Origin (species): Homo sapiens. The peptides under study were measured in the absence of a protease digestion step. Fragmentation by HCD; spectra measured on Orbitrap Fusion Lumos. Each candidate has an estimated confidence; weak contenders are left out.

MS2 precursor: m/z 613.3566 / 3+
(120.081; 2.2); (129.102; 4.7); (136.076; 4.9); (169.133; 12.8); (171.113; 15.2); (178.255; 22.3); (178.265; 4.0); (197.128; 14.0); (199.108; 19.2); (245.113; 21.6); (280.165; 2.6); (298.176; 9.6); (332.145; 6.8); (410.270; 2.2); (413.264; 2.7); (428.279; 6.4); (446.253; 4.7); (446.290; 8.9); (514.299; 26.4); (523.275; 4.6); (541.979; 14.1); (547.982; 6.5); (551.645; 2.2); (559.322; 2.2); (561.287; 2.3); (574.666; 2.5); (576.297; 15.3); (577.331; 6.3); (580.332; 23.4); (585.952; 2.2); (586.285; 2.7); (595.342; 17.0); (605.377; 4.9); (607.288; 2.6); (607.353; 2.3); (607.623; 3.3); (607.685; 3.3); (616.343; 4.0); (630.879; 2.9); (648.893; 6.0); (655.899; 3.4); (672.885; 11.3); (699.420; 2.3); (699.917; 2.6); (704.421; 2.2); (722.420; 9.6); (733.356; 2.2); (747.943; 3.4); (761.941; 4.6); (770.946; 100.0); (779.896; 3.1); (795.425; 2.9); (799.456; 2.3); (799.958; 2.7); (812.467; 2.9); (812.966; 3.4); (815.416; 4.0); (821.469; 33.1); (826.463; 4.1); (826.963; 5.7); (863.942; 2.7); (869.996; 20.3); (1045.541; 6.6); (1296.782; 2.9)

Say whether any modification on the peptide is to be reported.
No, there is none to report.

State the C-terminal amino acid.
Glutamate, i.e. E.

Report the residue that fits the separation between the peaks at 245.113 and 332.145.
Taking the difference yields 87.032, in agreement with serine (S), residue mass 87.032.

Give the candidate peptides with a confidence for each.
* VPTPVITWRKVTKSPE, 0.99

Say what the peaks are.
770.946: y13++
821.469: y14++
514.299: y13+++
580.332: y15+++
245.113: y2
869.996: y15++
199.108: internal-PT
171.113: internal-PT-CO
197.128: b2
169.133: a2
672.885: y11++
722.420: y12++
298.176: b3
332.145: y3
547.982: y14+++
761.941: y13-H2O++
616.343: y10++
812.966: y14-H2O++ isotope
607.685: prec-NH3+++
630.879: b11-NH3++
812.467: y14-H2O++
280.165: b3-H2O
607.353: prec-H2O+++
561.287: y5